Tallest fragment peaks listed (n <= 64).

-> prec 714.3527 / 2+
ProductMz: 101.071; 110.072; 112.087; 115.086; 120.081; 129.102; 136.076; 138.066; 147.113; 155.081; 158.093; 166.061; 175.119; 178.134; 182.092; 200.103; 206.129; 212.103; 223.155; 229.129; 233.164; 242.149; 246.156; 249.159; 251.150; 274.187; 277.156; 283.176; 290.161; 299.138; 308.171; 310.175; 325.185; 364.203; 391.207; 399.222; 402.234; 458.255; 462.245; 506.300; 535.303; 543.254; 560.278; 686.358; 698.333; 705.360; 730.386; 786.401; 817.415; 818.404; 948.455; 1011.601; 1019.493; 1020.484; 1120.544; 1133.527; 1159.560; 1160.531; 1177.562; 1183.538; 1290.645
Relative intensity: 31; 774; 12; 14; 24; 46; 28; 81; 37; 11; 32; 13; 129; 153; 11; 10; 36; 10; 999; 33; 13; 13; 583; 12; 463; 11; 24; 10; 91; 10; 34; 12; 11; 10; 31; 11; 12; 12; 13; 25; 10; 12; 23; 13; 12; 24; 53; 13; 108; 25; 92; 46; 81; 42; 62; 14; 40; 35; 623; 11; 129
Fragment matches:
| m/z | ion |
|---|---|
| 175.119 | y1+ |
| 246.156 | y2+ |
| 560.278 | y5+ |
| 730.386 | y7+ |
| 817.415 | y8+ |
| 948.455 | y9+ |
| 1019.493 | y10+ |
| 1120.544 | y11+ |
| 1177.562 | y12+ |
| 1290.645 | y13+ |
| 251.150 | b2+ |
| 308.171 | b3+ |
| 698.333 | b7+ |
| 158.093 | y1-NH3+ |
| 229.129 | y2-NH3+ |
| 543.254 | y5-NH3+ |
| 1159.560 | y12-H2O+ |
| 1160.531 | y12-NH3+ |
| 290.161 | b3-H2O+ |
| 391.207 | b4-H2O+ |
| 462.245 | b5-H2O+ |
| 223.155 | a2+ |
| 200.103 | int. QA |
| 242.149 | int. LQ |
| 101.071 | immonium Q |
| 110.072 | immonium H |
| 112.087 | immonium R-NH3 |
Shortlist: {"HIGTAMSGLQADAR": "99%"}
Mods: none; Monoisotopic mass: 1426.6987 Da; Mass error: -5.5 ppm; Matched intensity: 84%; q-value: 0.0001; Protein's organism: Neurospora crassa; Order not shown by the fragments: G8-L9, Q10-D12

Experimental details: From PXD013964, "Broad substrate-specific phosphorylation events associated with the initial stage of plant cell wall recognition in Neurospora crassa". This sample is of Neurospora crassa origin. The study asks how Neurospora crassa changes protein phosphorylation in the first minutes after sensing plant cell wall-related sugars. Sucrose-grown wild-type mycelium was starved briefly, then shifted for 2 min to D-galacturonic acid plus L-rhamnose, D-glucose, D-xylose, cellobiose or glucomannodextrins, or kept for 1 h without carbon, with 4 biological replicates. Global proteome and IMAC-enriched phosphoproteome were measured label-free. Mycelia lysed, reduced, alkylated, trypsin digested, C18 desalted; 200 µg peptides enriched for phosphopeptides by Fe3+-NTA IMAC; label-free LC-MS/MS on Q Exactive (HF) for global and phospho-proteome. Recorded for this sample: strain: FGSC 2489; genotype: wild type; medium: Vogel's salts, pre-grown on 2% sucrose; treatment: glucomannodextrins; dose: 2 mM; time: 2 minute. Enzymatic digestion was performed using trypsin.